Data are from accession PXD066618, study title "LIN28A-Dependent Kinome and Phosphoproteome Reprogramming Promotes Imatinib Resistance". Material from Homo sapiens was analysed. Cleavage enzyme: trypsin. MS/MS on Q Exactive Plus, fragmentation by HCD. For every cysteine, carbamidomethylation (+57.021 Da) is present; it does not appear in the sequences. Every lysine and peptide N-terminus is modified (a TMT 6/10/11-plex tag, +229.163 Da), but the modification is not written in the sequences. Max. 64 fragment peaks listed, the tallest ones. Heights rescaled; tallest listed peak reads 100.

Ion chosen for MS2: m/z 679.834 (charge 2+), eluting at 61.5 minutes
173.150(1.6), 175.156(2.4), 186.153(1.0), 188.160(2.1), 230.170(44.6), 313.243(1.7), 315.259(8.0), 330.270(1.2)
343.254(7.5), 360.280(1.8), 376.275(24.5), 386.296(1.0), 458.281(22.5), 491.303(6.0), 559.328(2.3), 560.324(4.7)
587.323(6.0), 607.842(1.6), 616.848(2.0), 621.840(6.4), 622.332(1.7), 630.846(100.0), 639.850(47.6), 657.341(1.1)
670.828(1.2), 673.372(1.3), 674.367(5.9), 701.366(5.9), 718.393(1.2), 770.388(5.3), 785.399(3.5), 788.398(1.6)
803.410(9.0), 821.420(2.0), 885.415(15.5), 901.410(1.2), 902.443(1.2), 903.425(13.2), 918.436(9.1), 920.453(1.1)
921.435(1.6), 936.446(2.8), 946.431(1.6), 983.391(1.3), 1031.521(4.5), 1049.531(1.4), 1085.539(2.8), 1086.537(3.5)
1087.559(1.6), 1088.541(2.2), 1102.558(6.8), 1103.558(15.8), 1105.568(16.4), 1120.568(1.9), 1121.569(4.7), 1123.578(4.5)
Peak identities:
y(1)	376.275
y(2)	491.303
b(1)	343.254
b(2)	458.281
b(3)	587.323
b(4)	701.366
b(6)	983.391
y(3)-H3PO4	560.324
y(4)-H3PO4	674.367
y(5)-H3PO4	803.410
y(6)-H3PO4	918.436
b(5)-H3PO4	770.388
b(6)-H3PO4	885.415
a(1)	315.259
a(3)	559.328
a(4)	673.372
p-H3PO4++	630.846
p-H2O++	670.828
whole tag	230.170
Hits:
1) IDENS[Phospho]DK - almost certain
Molecular formula: C48[13C]8H94N11[15N]2O23P
Matched intensity: 62%
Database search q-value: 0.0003
From protein: Formin-binding protein 4 (FNBP4, Q8N3X1)
Residues: 495-501
Residues the ladder does not order: none